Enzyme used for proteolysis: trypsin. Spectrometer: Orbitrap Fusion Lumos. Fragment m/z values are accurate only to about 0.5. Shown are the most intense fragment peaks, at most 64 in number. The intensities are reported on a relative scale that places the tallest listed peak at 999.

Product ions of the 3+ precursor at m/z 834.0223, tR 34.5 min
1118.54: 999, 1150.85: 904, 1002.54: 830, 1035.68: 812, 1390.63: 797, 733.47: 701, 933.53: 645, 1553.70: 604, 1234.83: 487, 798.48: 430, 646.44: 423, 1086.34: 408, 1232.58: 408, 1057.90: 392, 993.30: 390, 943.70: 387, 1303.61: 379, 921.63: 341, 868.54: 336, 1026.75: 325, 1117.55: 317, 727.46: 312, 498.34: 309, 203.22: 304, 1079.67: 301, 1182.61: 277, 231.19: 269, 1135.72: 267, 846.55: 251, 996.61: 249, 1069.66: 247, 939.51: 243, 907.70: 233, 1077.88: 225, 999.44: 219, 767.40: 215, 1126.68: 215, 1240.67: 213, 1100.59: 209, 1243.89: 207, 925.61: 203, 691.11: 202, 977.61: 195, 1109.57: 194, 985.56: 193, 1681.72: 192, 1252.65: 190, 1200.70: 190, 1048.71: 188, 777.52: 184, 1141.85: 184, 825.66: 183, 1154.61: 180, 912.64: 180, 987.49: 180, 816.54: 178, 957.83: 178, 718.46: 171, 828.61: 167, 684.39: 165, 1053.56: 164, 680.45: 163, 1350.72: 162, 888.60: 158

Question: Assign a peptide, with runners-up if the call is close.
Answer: VMLSPMC[Carbamidomethyl]QYSADDGFANDWHR
ID confidence: 99%

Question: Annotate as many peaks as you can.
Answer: 498.34 y3 | 727.46 y5 | 798.48 y6 | 1002.54 y8 | 1117.55 y9 | 1232.58 y10 | 1303.61 y11 | 1390.63 y12 | 1553.70 y13 | 777.52 y13(2+) | 1681.72 y14 | 921.63 y15(2+) | 1035.68 y17(2+) | 1135.72 y19(2+) | 231.19 b2 | 985.56 y8-NH3 | 1100.59 y9-NH3 | 912.64 y15-H2O(2+) | 1126.68 y19-H2O(2+) | 1154.61 b20-H2O(2+) | 203.22 a2

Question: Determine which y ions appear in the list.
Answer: y3, y5, y6, y8, y9, y10, y11, y12, y13, y14, y15, y17 and y19.

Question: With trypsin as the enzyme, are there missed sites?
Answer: Zero missed sites.

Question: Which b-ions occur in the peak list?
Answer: b2.

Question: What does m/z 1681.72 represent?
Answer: The peak at m/z 1681.72 is the ion y14, which here means the last 14 residues (QYSADDGFANDWHR), charge 1+.